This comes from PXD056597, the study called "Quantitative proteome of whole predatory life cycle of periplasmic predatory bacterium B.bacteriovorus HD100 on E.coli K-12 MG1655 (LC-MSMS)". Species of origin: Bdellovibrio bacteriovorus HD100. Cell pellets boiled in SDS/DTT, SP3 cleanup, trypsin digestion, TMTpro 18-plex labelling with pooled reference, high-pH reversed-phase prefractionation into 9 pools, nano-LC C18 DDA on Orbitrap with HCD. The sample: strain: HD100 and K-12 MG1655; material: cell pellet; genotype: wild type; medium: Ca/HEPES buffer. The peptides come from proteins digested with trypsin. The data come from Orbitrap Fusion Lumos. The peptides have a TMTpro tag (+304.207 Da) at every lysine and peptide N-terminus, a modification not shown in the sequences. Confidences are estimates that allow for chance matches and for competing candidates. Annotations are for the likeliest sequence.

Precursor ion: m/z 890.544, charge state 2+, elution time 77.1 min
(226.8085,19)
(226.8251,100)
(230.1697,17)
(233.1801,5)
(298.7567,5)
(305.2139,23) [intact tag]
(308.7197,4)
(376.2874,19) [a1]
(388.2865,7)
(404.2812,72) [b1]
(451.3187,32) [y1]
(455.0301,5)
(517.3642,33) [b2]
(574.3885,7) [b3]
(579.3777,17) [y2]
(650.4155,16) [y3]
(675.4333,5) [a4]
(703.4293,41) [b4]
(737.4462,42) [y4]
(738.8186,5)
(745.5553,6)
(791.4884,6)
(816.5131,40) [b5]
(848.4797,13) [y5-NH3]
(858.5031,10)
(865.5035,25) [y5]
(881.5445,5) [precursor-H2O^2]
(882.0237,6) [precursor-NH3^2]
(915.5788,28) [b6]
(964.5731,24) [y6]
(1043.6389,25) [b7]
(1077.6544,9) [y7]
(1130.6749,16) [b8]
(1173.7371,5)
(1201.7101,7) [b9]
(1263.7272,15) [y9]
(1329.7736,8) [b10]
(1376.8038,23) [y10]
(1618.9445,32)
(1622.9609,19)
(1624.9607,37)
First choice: VLGEIVQSAQK - 99%
PTMs: only the fixed ones; Calculated monoisotopic mass: 1779.0751 Da; Matched intensity: 66%; Bonds covered: 10 of 10; Protein's organism: Bdellovibrio bacteriovorus; Neutral mass: 1779.073 Da